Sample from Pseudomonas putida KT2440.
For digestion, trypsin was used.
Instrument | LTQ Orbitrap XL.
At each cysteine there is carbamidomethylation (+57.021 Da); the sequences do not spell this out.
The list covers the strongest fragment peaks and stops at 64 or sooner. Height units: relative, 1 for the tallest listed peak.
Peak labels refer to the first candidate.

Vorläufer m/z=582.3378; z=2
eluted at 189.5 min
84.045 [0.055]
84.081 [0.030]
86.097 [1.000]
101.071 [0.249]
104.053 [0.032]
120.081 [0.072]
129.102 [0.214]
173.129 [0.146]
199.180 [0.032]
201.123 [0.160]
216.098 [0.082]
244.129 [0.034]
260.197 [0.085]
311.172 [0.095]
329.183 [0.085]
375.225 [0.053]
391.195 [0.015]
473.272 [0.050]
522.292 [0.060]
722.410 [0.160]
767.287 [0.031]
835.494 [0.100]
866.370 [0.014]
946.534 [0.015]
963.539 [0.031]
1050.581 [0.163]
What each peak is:
mz,ion
260.197,y2 +KI
375.225,y3 +D
522.292,y4 +F
722.410,y6 +SL
835.494,y7 +L
963.539,y8 +Q
1050.581,y9 +S
201.123,b2 +IS
329.183,b3 +Q
946.534,y8-NH3
473.272,y8-H2O(2+)
311.172,b3-H2O
173.129,a2
216.098,int SQ
244.129,int DK
391.195,int FDK
84.045,imm Q-NH3
84.081,imm K-NH3
86.097,imm L/I
101.071,imm Q
120.081,imm F
Leading candidate: ISQLSLFDKI - 95%
PTMs: none
Formula: C54H90N12O16
Calculated mass: 1162.6598 Da
Error: +1.1 ppm
Explained intensity: 89%
Bond coverage: 7 of 9
Protein: Flagellar hook-associated protein FlgL (flgL, Q88ES3)
Position in protein: 512-521
Protein's organism: Pseudomonas putida
Order taken from the database: S5-L6, K9-I10